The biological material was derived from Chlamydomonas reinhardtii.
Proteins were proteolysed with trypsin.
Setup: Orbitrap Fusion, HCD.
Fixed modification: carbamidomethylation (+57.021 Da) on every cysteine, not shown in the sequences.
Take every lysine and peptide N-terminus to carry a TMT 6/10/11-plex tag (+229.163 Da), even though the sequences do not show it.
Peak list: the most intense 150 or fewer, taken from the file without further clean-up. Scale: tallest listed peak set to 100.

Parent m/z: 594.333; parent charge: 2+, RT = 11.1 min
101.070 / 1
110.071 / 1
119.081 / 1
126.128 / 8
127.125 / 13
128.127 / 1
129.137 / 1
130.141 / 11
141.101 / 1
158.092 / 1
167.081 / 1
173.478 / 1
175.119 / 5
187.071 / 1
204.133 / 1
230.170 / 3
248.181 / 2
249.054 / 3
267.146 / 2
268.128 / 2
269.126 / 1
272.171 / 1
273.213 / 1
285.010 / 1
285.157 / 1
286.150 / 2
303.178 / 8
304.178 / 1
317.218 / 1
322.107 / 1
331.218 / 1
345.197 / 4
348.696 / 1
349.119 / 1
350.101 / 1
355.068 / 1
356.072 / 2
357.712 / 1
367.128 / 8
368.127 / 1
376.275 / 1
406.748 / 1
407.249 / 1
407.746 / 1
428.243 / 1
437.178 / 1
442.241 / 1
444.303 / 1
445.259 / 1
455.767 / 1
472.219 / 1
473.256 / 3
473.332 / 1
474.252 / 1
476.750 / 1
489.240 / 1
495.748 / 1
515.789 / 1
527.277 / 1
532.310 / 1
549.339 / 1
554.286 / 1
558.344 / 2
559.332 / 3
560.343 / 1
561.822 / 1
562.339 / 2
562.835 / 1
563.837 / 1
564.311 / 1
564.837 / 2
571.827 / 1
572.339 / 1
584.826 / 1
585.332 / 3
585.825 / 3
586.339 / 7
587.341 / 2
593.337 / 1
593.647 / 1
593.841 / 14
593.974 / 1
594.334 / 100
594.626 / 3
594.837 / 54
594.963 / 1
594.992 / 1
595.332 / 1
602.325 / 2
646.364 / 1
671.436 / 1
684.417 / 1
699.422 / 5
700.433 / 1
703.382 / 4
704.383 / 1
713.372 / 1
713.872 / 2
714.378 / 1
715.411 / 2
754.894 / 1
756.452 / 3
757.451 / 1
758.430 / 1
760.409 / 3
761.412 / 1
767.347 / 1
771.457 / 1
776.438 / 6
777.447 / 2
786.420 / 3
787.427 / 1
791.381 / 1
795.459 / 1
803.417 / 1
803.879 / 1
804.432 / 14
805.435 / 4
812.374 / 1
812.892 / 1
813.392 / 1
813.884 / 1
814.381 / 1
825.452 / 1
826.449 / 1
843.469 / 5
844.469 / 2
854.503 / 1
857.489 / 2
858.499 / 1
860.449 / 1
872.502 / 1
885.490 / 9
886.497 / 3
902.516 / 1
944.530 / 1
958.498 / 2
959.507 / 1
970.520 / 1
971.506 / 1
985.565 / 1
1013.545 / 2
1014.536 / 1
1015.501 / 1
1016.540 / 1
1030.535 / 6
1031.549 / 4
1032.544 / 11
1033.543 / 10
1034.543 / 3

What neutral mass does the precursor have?
1186.651 Da, from (m/z − 1.00728) × 2.

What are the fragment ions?
175.119 y1 +R; 303.178 y2 +Q; 489.240 y4 +GE; 602.325 y5 +I; 715.411 y6 +I; 843.469 y7 +Q; 345.197 b1 +D; 473.256 b2 +Q; 586.339 b3 +I; 699.422 b4 +I; 756.452 b5 +G; 885.490 b6 +E; 1013.545 b7 +Q; 158.092 y1-NH3; 286.150 y2-NH3; 472.219 y4-NH3; 825.452 y7-H2O; 445.259 a2; 558.344 a3; 857.489 a6; 585.332 prec-H2O²⁺; 585.825 prec-NH3²⁺; 594.334 prec²⁺; 101.070 imm Q; 230.170 whole tag; 126.128 tag reporter; 127.125 tag reporter; 128.127 tag reporter; 129.137 tag reporter; 130.141 tag reporter; 304.178 y2 13C; 587.341 b3 13C; 594.837 prec²⁺ 13C; 757.451 b5 13C; 826.449 y7-H2O 13C; 844.469 y7 13C; 858.499 a6 13C; 886.497 b6 13C

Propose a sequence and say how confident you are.
DQIIGEQR
Probability: 0.99

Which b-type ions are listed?
b1, b2, b3, b4, b5, b6 and b7.